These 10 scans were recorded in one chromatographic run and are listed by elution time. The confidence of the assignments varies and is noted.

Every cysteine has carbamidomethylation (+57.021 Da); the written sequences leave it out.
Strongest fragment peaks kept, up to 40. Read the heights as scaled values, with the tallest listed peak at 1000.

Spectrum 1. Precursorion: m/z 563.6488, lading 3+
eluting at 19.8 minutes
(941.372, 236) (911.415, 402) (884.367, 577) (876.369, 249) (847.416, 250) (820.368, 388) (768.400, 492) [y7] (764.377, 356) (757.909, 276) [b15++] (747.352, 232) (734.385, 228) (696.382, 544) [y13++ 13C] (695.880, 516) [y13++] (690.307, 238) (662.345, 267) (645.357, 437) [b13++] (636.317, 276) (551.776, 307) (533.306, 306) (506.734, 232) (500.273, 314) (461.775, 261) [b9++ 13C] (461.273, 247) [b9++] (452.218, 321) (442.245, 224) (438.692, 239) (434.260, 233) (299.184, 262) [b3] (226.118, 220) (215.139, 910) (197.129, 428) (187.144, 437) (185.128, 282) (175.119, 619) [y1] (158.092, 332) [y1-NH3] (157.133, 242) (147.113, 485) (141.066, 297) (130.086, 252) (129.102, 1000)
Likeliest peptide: AARPQGALRPSPSPQR
Reliability: 0.90
Formula: C71H121N27O21; Cleavages seen: 4 of 15

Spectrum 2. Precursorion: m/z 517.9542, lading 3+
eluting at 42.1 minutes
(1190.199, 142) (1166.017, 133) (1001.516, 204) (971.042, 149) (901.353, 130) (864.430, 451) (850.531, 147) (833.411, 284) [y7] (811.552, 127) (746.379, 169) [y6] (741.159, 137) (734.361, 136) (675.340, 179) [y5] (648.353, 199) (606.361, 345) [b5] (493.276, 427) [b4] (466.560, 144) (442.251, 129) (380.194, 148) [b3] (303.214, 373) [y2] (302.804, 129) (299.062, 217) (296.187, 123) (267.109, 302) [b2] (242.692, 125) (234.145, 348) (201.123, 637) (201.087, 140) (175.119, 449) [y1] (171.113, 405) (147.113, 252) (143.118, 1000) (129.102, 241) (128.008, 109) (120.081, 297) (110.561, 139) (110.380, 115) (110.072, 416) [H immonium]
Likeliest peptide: HEILLISAEQDKR
Reliability: 0.99
Formula: C67H114N20O22; Cleavages seen: 9 of 12

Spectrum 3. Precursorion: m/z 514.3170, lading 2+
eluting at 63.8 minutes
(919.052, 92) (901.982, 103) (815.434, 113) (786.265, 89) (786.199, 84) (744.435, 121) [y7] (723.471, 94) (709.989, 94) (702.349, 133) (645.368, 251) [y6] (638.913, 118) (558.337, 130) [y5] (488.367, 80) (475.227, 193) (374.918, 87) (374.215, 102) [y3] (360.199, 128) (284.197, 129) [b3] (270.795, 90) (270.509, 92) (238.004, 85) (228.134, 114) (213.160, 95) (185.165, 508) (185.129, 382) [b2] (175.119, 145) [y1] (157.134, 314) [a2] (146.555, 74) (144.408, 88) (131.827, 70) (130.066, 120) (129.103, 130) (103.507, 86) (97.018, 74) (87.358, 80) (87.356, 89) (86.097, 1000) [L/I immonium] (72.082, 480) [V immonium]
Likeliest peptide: ALVVSALAQR
Reliability: 0.99
Formula: C45H82N14O13; Cleavages seen: 6 of 9
Looks chimeric with: LVLNIDNAR (2+, m/z 514.30): 213.160 b2; 360.199 y3; 475.227 y4; 702.349 y6; 815.434 y7

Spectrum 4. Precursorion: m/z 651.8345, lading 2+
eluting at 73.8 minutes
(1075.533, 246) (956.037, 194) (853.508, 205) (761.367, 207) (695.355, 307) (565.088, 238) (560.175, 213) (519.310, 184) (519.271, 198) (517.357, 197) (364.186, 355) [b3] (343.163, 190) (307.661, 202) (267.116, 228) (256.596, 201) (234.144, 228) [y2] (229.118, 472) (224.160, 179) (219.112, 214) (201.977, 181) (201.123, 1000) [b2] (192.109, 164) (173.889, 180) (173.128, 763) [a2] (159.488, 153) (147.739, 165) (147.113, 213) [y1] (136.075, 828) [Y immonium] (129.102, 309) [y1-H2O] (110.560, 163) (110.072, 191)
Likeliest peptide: SLYMLSSTVSSK
Reliability: 0.90
Formula: C56H95N13O20S; Cleavages seen: 4 of 11

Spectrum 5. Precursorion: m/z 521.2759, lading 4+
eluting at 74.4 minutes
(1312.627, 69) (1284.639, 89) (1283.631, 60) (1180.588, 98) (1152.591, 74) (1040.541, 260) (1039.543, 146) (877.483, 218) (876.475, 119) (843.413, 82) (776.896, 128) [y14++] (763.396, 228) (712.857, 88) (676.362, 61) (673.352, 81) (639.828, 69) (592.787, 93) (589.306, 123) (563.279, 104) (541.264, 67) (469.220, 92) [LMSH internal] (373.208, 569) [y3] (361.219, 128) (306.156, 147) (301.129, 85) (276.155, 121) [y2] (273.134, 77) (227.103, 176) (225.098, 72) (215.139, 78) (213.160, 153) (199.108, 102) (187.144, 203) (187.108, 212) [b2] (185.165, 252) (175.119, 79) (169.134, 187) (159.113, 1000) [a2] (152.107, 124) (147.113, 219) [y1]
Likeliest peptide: SVVLMSHLGRPDGNFVPEK
Reliability: 0.90
Formula: C92H148N26O27S; Cleavages seen: 5 of 18

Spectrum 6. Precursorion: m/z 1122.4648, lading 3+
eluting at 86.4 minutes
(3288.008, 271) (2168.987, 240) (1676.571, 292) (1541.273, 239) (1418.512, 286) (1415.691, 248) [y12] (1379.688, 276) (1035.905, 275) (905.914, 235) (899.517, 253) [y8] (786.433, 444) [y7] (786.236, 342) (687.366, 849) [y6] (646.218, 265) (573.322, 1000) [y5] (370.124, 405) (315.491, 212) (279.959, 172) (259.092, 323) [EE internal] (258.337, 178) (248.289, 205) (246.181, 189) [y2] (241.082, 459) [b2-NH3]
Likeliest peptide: QERMEDEEEEEEEEEEEEEIVNPTEVK
Reliability: 0.60
Close rivals: anything else (0.40)

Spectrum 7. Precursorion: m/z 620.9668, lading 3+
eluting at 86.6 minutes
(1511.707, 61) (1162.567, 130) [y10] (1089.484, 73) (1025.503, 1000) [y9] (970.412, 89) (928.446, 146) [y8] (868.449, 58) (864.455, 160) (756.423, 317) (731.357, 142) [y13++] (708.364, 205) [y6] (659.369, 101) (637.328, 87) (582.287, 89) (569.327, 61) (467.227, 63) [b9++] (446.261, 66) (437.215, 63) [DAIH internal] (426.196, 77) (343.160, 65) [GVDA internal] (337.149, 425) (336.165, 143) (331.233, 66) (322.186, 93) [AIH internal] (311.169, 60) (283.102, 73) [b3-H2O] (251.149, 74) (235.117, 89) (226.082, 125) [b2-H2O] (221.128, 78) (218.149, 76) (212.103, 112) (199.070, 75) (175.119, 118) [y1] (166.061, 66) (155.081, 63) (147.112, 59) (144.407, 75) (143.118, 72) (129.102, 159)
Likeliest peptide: ENGVDAIHPGYGFLSER
Reliability: 0.90
Formula: C82H121N23O27; Cleavages seen: 6 of 16

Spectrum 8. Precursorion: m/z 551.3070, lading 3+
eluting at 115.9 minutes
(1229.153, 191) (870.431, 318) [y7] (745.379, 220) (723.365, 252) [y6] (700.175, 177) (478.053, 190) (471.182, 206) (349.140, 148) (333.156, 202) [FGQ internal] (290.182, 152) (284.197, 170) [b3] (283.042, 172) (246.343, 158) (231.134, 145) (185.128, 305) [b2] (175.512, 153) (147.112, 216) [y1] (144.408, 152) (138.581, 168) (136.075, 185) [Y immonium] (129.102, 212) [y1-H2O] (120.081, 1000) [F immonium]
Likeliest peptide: IAVIGQSLFGQEVYK
Reliability: 0.90
Formula: C77H122N18O22; Cleavages seen: 5 of 14

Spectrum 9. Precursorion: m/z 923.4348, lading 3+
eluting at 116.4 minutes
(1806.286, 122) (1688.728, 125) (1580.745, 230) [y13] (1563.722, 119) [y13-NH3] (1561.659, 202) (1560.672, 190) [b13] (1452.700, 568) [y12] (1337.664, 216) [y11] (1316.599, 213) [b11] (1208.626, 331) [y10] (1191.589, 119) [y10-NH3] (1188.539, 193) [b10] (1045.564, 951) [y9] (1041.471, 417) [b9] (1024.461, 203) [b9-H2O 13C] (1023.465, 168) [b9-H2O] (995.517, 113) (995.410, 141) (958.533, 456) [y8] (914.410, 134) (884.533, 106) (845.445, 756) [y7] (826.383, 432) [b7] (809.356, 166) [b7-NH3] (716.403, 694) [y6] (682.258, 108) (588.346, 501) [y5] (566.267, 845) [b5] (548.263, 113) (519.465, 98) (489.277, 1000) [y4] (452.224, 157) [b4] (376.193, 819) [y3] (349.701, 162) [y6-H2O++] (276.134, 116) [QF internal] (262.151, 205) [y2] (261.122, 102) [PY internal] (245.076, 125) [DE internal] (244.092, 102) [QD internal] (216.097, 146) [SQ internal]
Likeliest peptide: HSINNPYSQFQDEYSLEQVINSR
Reliability: 0.99
Formula: C120H178N34O42; Cleavages seen: 16 of 22

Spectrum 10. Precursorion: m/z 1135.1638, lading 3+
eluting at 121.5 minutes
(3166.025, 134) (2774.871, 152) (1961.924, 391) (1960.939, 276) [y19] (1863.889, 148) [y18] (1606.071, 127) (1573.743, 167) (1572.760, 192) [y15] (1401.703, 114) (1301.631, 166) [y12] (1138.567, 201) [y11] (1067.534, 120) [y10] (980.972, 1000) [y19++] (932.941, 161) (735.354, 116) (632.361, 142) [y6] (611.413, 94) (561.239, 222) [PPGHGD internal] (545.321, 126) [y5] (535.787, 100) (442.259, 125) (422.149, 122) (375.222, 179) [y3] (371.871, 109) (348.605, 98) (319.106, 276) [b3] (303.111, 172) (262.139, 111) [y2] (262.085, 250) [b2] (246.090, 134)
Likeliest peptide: NM[Oxidation]GMSGENADAWYPPGHGDVYASFSNSGLLDK
Reliability: 0.50
Close rivals: NMGM[Oxidation]SGENADAWYPPGHGDVYASFSNSGLLDK (0.40)
These differ only in where the modification sits.

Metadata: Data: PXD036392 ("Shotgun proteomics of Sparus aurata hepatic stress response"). Sample organism: Sparus aurata. Recorded for this sample: material: liver; trial: overcrowding; time: 54 days. Digestion protease: trypsin. Spectra from Q Exactive.